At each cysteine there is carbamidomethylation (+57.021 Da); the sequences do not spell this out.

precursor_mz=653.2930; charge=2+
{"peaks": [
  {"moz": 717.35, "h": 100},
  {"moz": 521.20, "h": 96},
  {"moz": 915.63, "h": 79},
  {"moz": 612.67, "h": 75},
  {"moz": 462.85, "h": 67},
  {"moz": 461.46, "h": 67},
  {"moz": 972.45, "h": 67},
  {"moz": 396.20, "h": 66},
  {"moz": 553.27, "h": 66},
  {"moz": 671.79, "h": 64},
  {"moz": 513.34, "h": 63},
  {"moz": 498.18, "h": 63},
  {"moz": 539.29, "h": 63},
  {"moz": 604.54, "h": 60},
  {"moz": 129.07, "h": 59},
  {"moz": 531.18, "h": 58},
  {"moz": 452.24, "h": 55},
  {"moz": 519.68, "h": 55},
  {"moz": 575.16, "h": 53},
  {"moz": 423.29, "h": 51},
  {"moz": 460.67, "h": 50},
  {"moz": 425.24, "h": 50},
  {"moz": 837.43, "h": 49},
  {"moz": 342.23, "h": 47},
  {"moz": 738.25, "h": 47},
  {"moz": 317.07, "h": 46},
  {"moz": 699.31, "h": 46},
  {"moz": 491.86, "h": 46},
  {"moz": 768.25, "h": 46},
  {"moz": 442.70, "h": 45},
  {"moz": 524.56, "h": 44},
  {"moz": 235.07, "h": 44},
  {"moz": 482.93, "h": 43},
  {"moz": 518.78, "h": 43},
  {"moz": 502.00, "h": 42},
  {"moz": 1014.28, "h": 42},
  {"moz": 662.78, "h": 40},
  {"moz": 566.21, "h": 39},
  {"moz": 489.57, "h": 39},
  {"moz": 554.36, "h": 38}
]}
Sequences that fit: {"HPGVTDEFM[Oxidation]EK": "90%"}
Modified residues: oxidation on M9
Molecular formula: C56H84N14O20S
Bond coverage: 4 of 10
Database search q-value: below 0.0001
Taxon: Trichodesmium erythraeum
Explained peaks:
  129.07 y1-H2O
  235.07 b2
  423.29 y3
  699.31 y5
  1014.28 y8

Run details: The specimen is from Trichodesmium erythraeum IMS101. Recorded for this sample: strain: IMS101. Proteolysis was carried out with trypsin. Acquisition was done on Orbitrap Fusion. Fragments were measured at unit resolution, so match them within 0.5 m/z.